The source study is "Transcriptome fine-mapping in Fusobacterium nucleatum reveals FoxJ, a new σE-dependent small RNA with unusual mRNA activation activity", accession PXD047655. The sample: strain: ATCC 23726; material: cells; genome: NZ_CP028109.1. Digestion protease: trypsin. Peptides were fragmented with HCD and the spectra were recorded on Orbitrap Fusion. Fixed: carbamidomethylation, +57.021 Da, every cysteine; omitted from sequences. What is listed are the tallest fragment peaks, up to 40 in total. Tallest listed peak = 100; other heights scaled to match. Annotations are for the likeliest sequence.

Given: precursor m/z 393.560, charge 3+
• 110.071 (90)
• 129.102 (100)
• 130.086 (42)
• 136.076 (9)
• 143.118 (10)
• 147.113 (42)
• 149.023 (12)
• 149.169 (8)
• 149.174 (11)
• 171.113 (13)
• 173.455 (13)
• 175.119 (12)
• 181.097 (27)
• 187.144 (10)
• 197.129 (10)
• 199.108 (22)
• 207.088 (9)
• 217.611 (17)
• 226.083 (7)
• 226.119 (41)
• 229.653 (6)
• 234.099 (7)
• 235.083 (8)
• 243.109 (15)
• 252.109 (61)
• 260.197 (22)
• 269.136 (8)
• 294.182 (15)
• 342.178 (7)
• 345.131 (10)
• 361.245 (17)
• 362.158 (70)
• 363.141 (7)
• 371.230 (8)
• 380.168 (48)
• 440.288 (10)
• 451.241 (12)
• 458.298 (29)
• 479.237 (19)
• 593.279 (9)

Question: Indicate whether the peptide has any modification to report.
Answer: The answer is no.

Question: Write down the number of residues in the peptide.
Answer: 10 residues in total.

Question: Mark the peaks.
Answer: [(147.113, "y1"), (260.197, "y2"), (361.245, "y3"), (458.298, "y4"), (229.653, "y4^2"), (252.109, "b2"), (380.168, "b3"), (479.237, "b4"), (593.279, "b5"), (129.102, "y1-H2O"), (130.086, "y1-NH3"), (440.288, "y4-H2O"), (234.099, "b2-H2O"), (235.083, "b2-NH3"), (362.158, "b3-H2O"), (363.141, "b3-NH3"), (451.241, "a4"), (171.113, "int(PT-CO)"), (181.097, "int(PT-H2O)"), (199.108, "int(PT)"), (243.109, "int(NQ)"), (342.178, "int(NQV)"), (110.071, "H immonium")]

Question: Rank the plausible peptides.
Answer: HNQVNKPTLK 99%

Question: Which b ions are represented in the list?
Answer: b2, b3, b4 and b5.